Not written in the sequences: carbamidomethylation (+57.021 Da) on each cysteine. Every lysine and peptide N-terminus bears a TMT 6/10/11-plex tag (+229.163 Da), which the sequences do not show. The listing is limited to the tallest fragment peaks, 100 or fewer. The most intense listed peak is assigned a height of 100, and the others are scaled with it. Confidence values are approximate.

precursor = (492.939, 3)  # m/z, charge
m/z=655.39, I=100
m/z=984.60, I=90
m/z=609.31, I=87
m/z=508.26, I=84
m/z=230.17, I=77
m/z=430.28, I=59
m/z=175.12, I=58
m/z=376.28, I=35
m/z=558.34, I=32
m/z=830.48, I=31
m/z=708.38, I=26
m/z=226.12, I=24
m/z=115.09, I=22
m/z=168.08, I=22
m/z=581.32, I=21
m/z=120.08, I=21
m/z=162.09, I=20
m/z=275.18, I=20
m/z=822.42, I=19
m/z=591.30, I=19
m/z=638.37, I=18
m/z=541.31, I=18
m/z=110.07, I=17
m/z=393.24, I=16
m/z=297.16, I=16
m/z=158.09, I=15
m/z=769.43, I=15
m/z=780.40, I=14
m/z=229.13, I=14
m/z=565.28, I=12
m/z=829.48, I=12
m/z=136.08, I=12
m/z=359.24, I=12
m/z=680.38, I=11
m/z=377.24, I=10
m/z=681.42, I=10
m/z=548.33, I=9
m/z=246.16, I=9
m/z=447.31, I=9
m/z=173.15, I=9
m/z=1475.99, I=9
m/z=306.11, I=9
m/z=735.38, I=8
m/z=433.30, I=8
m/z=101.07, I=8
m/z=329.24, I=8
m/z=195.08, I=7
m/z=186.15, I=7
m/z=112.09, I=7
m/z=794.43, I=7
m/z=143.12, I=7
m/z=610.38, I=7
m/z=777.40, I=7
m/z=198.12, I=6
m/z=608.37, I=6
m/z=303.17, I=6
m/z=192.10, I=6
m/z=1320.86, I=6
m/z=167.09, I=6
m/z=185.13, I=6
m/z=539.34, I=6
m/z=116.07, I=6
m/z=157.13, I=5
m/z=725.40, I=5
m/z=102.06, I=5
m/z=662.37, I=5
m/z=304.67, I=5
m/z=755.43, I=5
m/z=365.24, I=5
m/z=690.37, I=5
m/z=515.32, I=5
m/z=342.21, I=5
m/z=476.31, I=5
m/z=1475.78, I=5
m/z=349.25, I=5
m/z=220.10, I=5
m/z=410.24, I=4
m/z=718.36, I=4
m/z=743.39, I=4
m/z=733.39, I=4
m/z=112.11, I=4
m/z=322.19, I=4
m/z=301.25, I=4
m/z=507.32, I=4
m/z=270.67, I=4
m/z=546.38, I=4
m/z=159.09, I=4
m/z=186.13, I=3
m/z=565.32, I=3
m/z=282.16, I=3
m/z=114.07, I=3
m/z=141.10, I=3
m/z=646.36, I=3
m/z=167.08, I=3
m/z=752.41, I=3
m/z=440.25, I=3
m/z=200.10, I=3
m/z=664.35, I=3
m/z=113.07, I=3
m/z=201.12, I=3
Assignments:
ion	m/z
y1 +R	175.12
y2 +A	246.16
y3 +L	359.24
y4 +A	430.28
y5 +Q	558.34
y6 +P	655.39
y7 +N	769.43
b1 +Y	393.24
b2 +D	508.26
b3 +T	609.31
b4 +V	708.38
b5 +N	822.42
y1-NH3	158.09
y2-NH3	229.13
y3-NH3	342.21
y5-NH3	541.31
y6-NH3	638.37
y7-NH3	752.41
b3-H2O	591.30
b4-H2O	690.37
a1	365.24
a3	581.32
a4	680.38
a5	794.43
int AL-CO	157.13
int AL	185.13
int PQ-CO	198.12
int QA	200.10
int TV	201.12
int PQ	226.12
int PQA	297.16
int PQAL	410.24
immonium Q	101.07
immonium R-NH3	112.09
immonium Y	136.08
cleaved tag	230.17
Interpretation: YDTVNPQALAR
P(correct): 99%
Other candidates: n/a
Modifications: only the fixed ones | Chemical formula: C62[13C]4H106N17[15N]O20 | Theoretical neutral mass: 1475.7935 Da | Explained intensity: 58% | Bond coverage: 10 of 10 | Protein's organism: Cupriavidus necator | Neutral mass: 1475.795 Da

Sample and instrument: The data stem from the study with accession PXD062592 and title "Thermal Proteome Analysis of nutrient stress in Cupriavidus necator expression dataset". The sample material stems from Cupriavidus necator H16. Experimental condition: strain: H16; material: cells. Digest: trypsin. The experiment used Q Exactive as its mass spectrometer. Processing: isotope clusters collapsed and converted to charge 1; other peaks left as measured.